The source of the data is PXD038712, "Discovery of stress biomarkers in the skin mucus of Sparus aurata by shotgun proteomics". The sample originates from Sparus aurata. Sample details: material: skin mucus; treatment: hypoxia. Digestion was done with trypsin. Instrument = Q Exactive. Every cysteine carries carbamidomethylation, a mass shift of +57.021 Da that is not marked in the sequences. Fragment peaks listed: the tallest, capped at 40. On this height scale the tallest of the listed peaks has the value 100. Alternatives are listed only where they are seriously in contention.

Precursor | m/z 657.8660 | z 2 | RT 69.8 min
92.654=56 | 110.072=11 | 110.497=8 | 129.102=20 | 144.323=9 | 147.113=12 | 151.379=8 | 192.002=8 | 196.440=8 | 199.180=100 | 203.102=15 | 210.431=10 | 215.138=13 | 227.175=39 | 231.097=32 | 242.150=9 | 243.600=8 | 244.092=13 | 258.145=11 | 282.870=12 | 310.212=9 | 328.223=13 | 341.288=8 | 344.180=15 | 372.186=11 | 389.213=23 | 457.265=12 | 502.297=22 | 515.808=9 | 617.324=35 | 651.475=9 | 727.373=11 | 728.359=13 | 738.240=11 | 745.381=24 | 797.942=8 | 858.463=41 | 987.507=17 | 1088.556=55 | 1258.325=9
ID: LITELQDLNQK, moderate; else LLTELQDLNQK, very low
Leucine and isoleucine cannot be told apart here.
Peak labels for the first candidate: 129.102: y1-H2O, 147.113: y1, 199.180: a2, 203.102: int. TE-CO, 215.138: int. IT, 227.175: b2, 231.097: int. TE, 242.150: int. LQ, 244.092: int. QD, 258.145: y2-NH3, 310.212: b3-H2O, 328.223: b3, 344.180: int. ITE, 372.186: y3-NH3, 389.213: y3, 457.265: b4, 502.297: y4, 617.324: y5, 727.373: y6-H2O, 728.359: y6-NH3, 745.381: y6, 858.463: y7, 987.507: y8, 1088.556: y9